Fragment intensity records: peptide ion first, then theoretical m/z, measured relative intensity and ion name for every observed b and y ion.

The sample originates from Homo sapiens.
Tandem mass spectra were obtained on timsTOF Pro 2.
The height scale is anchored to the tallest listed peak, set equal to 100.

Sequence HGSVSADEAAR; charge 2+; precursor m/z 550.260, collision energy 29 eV
282.120 21 b3
381.188 36 b4
446.236 58 y4
468.220 44 b5
539.257 41 b6
561.263 40 y5
632.300 62 y6
654.284 63 b7
719.332 66 y7
783.327 39 b8
818.400 66 y8
854.364 50 b9
905.432 50 y9
962.454 100 y10

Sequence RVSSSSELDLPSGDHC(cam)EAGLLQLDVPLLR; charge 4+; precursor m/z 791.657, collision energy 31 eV
299.208 27 y5++
367.177 45 b7++
401.287 25 y3
413.263 26 y7++
423.719 22 b8++
477.293 38 y8++
481.233 51 b9++
498.340 70 y4
517.273 32 b5
533.835 25 y9++
537.775 27 b10++
597.408 31 y5
604.305 17 b6
654.406 17 y12++
658.328 27 b13++
712.435 100 y6
733.348 28 b7
825.519 56 y7
864.386 40 b16++
928.908 19 b17++
953.578 32 y8
961.458 47 b9
964.426 12 b18++
992.937 48 b19++
1045.539 52 y19++
1049.479 59 b20++
1066.662 19 y9
1074.543 23 b10
1106.021 66 b21++
1170.050 11 b22++
1171.595 12 b11
1258.627 3 b12

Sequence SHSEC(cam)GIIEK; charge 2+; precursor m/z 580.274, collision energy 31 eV
225.098 100 b2
276.155 42 y2
312.130 25 b3
389.239 75 y3
441.173 70 b4
559.345 60 y5
601.203 55 b5
658.225 94 b6
719.376 48 y6
771.309 41 b7
848.418 85 y7
884.393 47 b8
935.450 74 y8
1013.436 24 b9